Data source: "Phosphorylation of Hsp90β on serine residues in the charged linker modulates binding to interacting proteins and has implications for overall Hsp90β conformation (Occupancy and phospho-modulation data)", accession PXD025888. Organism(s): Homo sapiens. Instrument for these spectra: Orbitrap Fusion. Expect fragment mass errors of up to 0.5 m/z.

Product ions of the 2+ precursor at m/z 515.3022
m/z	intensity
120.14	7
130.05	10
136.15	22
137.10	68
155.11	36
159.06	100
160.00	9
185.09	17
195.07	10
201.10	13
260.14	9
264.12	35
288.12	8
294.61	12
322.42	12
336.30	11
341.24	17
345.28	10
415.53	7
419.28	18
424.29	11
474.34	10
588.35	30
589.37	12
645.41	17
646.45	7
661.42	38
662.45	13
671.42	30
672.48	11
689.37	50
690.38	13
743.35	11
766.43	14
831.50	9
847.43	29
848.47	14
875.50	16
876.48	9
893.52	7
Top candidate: PR(+10.01)PLNTWK(+8.01)
How sure: very high, 99%
Molecular formula: C35[13C]12H74N8[15N]6O11 | Theoretical neutral mass: 1028.5886 Da | Intensity explained: 69% | Protein match: RNA-binding protein 14 (RBM14, Q96PK6) | Protein positions: 73-80 | Taxon: Homo sapiens | Measured neutral mass: 1028.590 Da | Order taken from the database: P1-R2, P3-L4
Fragment ions: [(155.11, "y1"), (341.24, "y2"), (766.43, "y6"), (264.12, "b2"), (474.34, "b4"), (588.35, "b5"), (689.37, "b6"), (345.28, "b6^2"), (875.50, "b7"), (137.10, "y1-H2O"), (424.29, "y3-H2O"), (671.42, "b6-H2O"), (661.42, "a6"), (847.43, "a7"), (159.06, "Imm-W"), (589.37, "b5 iso1"), (672.48, "b6-H2O iso1"), (690.38, "b6 iso1"), (876.48, "b7 iso1")]